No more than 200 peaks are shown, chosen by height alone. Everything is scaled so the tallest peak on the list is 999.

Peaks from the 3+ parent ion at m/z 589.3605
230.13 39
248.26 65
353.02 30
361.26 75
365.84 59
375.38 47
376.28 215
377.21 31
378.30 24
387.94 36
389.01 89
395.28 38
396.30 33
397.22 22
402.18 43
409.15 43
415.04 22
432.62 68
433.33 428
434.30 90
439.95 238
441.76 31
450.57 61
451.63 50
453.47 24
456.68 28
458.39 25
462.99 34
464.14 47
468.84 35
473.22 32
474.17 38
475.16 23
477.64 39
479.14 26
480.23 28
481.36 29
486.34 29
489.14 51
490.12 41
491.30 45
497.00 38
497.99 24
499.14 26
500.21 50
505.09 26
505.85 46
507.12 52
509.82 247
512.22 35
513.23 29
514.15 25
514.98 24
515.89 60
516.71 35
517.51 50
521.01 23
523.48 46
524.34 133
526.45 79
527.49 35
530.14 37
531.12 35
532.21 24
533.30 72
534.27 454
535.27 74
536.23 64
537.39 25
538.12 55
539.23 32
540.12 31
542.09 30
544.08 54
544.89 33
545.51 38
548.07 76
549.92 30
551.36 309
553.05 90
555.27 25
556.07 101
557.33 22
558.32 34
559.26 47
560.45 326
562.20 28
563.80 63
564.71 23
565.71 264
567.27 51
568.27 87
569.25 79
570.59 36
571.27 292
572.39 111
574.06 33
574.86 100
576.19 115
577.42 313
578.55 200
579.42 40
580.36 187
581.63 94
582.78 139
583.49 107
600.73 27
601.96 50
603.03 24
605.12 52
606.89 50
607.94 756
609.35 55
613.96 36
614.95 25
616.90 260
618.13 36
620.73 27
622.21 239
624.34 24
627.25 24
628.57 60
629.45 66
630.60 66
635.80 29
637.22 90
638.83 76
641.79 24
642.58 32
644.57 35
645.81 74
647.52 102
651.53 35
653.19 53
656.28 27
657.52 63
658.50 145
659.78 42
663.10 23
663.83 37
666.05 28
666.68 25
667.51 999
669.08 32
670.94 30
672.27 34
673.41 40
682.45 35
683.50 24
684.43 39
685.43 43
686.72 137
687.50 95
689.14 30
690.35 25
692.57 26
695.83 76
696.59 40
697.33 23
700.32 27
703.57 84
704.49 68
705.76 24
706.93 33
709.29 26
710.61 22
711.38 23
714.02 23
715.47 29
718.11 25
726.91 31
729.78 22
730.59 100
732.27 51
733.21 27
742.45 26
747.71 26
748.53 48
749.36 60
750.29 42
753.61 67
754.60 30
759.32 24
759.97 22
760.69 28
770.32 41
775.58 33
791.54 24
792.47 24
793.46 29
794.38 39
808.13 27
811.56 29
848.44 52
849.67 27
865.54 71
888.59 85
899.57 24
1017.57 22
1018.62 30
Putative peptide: [TMT6plex]-MQIFVK[Acetyl]TLTGK[TMT6plex]
Reliability: 0.99
Chemical formula: C76[13C]8H142N16[15N]2O20S; Mass error: +1.1 ppm; Bonds covered: 7 of 10; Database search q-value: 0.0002; Stretches of unproven order: Q2-I3, F4-K6
Peak labels: b9(2+) 667.51, b8-H2O(2+) 607.94, y3 534.27, y2 433.33, b7(2+) 560.45, b7-H2O(2+) 551.36, b8(2+) 616.90, b6(2+) or y7(2+) 509.82, y1 376.28, b9-H2O(2+) 658.50, y8(2+) 582.78, y4 647.52, y2 13C 434.30, y8(3+) 389.01, y10(2+) 703.57, b1 361.26, y3 13C 535.27, y5 748.53, y1 13C 377.21, b6 1018.62

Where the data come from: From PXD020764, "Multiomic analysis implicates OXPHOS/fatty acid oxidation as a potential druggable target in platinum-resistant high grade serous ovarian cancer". The origin of the sample is Homo sapiens. Recorded for this sample: material: cells; health: high grade serous ovarian cancer; extract: acetyl-lysine peptide enrichment (acetylome); multiplexed conditions: cell line pairs (platinum-sensitive and resistant), carboplatin 8 h, 24 h or vehicle, plus bridge channel. enzyme=trypsin. Fragmentation: CID; instrument: Orbitrap Fusion. Low-resolution MS/MS; allow 0.5 m/z on fragment masses.